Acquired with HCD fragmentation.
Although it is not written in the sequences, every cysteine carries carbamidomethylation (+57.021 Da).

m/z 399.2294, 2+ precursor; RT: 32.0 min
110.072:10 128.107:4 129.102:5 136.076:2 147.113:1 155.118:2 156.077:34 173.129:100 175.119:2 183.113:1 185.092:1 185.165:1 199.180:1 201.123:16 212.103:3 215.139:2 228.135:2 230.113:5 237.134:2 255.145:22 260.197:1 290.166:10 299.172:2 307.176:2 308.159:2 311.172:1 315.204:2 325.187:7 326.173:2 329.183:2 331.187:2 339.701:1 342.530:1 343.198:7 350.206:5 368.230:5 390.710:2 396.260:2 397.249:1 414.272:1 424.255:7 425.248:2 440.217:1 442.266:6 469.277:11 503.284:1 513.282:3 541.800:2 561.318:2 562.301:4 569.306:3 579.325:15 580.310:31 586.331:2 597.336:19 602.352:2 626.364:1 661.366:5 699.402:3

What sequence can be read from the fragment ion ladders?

The precursor ion (m/z 399.2294, charge 2+) has a neutral mass of 796.444 Da.

In the y series, reading runs from the C-terminus and begins at water plus a proton (19.018):
y1 156.077: +137.059 = H
y2 255.145: +99.068 = V
y3 368.230: +113.085 = L/I
y4 469.277: +101.047 = T
y5 597.336: +128.059 = Q
Mass difference, last y ion to MH+: 200.12 = maybe L/I + S, or T + V; order not shown

b series read N-terminus first; origin at a proton (1.007):
b2 201.123: +200.116 = maybe L/I + S, or T + V; order not shown
b3 329.183: +128.060 = Q

Result: [200.116]QTLVH, incomplete where a mass is shown. Mass does not tell L from I, so L stands for either.

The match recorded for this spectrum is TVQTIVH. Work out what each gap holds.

- TV: calculated 200.116, observed 200.116
The peptide's calculated mass is 796.444 Da.

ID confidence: 98%
Marked peaks: [(156.077, "y1"), (255.145, "y2"), (368.230, "y3"), (469.277, "y4"), (597.336, "y5"), (299.172, "y5 2+"), (201.123, "b2"), (329.183, "b3"), (237.134, "y2-H2O"), (579.325, "y5-H2O"), (580.310, "y5-NH3"), (290.166, "y5-H2O 2+"), (339.701, "y6-H2O 2+"), (183.113, "b2-H2O"), (311.172, "b3-H2O"), (173.129, "a2"), (212.103, "internal QT-H2O"), (215.139, "internal TI"), (228.135, "internal VQ"), (230.113, "internal QT"), (325.187, "internal QTI-H2O"), (343.198, "internal QTI"), (442.266, "internal VQTI"), (110.072, "immonium H")]